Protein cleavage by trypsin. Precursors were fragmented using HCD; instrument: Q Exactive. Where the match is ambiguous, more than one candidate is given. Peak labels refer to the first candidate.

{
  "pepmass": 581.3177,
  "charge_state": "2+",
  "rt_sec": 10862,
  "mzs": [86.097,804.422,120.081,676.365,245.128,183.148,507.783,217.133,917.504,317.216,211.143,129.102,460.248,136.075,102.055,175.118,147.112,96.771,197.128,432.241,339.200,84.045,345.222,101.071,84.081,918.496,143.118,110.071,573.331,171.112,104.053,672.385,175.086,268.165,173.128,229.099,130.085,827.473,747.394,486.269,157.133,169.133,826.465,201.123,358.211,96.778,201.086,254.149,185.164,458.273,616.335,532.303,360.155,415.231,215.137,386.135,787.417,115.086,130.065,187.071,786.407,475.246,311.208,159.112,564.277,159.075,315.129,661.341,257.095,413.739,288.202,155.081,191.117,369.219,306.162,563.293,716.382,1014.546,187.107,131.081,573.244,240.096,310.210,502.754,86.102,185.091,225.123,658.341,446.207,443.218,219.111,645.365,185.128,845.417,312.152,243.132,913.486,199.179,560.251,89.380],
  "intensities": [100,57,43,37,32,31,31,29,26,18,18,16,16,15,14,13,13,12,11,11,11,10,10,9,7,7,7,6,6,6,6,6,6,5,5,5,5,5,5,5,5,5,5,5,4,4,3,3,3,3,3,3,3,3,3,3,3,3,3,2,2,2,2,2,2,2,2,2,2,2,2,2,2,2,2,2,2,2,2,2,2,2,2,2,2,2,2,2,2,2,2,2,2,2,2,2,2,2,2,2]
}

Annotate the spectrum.
147.112 -> y1+ +K, 317.216 -> y3+ +GL, 432.241 -> y4+ +N[Deamidated], 676.365 -> y6+ +PF, 747.394 -> y7+ +A, 804.422 -> y8+ +G, 917.504 -> y9+ +I, 507.783 -> y10++ +P, 245.128 -> b2+ +FP, 358.211 -> b3+ +I, 415.231 -> b4+ +G, 486.269 -> b5+ +A, 845.417 -> b8+ +PFN[Deamidated], 129.102 -> y1-H2O+, 130.085 -> y1-NH3+, 217.133 -> a2+, 458.273 -> a5+, 143.118 -> internal IG-CO, 171.112 -> internal IG, 183.148 -> internal PI-CO, 211.143 -> internal PI, 268.165 -> internal PIG, 339.200 -> internal PIGA, 360.155 -> internal PFN[Deamidated], 84.081 -> imm K-NH3, 86.097 -> imm L/I, 120.081 -> imm F

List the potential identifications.
#1 FPIGAPFN[Deamidated]GLK (90%)
#2 FPLGAPFN[Deamidated]GLK (5%)

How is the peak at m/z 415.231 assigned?
m/z 415.231 is b4+: the first 4 residues (FPIG), charge 1+.

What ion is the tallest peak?
The ion at m/z 86.097 is imm L/I, corresponding to the immonium ion of leucine or isoleucine.

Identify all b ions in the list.
b2, b3, b4, b5 and b8.